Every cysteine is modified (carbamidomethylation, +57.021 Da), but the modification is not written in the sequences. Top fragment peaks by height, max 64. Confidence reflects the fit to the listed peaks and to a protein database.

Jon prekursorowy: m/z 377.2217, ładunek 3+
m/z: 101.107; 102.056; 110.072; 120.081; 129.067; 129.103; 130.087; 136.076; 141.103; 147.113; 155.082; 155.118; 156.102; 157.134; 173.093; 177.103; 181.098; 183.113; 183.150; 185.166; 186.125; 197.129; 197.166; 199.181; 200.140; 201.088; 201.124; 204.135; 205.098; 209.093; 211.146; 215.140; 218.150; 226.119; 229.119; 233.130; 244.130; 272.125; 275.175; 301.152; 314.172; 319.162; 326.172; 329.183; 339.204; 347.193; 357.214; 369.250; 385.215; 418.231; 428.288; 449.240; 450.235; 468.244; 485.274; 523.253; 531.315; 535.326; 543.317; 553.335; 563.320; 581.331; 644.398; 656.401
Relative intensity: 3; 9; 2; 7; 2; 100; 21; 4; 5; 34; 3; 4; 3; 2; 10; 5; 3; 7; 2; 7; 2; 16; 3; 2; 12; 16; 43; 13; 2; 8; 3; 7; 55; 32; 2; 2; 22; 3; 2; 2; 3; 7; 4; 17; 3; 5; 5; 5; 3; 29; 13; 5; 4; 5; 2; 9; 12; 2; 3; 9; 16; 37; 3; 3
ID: ELDKIIAEAK
Match probability: 99%
Calculated mass: 1128.6390 Da | Precursor error: +3.7 ppm | Bonds covered: 6 of 9
Ions assigned: 101.107 [immonium K]; 102.056 [a1]; 129.103 [y1-H2O]; 130.087 [y1-NH3]; 147.113 [y1]; 173.093 [int. AE-CO]; 200.140 [y2-H2O]; 201.088 [int. AE]; 201.124 [y2-NH3]; 215.140 [a2]; 218.150 [y2]; 229.119 [int. LD]; 244.130 [int. DK]; 272.125 [int. AEA]; 314.172 [int. IAE]; 329.183 [y3-H2O]; 347.193 [y3]; 357.214 [int. LDK]; 418.231 [y4]; 468.244 [b4-H2O]; 531.315 [y5]; 581.331 [b5-H2O]; 644.398 [y6]

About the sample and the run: The sample: material: cell pellet. Protein cleavage by trypsin. Acquired on Q Exactive.